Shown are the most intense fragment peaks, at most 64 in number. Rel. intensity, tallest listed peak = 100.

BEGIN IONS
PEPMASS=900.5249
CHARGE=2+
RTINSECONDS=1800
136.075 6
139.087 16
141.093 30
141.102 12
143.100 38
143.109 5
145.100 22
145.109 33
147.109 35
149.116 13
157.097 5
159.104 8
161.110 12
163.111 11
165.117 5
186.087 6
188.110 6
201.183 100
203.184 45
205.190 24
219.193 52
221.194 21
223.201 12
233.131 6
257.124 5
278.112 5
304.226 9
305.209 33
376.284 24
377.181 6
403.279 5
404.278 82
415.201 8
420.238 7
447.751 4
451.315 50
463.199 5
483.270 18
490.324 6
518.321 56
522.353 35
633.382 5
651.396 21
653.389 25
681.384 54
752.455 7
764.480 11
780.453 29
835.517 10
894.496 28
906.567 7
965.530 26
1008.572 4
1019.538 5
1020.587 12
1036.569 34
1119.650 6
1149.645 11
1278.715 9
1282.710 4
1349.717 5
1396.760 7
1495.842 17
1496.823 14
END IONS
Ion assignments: [(451.315, "y1 +K[iTRAQ8plex]"), (522.353, "y2 +A"), (651.396, "y3 +E"), (764.480, "y4 +I"), (835.517, "y5 +A"), (906.567, "y6 +A"), (1020.587, "y7 +N"), (1119.650, "y8 +V"), (1282.710, "y9 +Y"), (1396.760, "y10 +N"), (404.278, "b1 +[iTRAQ8plex]-V"), (518.321, "b2 +N"), (681.384, "b3 +Y"), (780.453, "b4 +V"), (894.496, "b5 +N"), (965.530, "b6 +A"), (1036.569, "b7 +A"), (1149.645, "b8 +I"), (1278.715, "b9 +E"), (1349.717, "b10 +A"), (633.382, "y3-H2O"), (1019.538, "b7-NH3"), (376.284, "a1"), (490.324, "a2"), (653.389, "a3"), (752.455, "a4"), (1008.572, "a7"), (186.087, "int NA"), (257.124, "int NAA"), (278.112, "int NY"), (377.181, "int NYV"), (136.075, "Imm-Y"), (305.209, "cleaved tag")]
Call: [iTRAQ8plex]-VNYVNAAIEAK[iTRAQ8plex] (firm, 99%)
PTMs: an iTRAQ 8-plex tag on the N-terminus and an iTRAQ 8-plex tag on K11; Formula: C67[13C]14H134N20[15N]2O23; Monoisotopic mass: 1799.0403 Da; Explained intensity: 51%; Order not fixed by the main ion series: none

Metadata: The sample comes from Microcystis aeruginosa. Sample conditions: strain: FACHB-905; material: cells; medium: BG-11 with varied phosphorus; time: 7 days; mixed conditions: phosphorus 5.4 mg/L (2 replicates), 0.054 mg/L (3 replicates), 0 mg/L (3 replicates); fraction: SCX fraction 6. The sample was digested using trypsin. Precursors were fragmented using HCD; instrument: Q Exactive HF.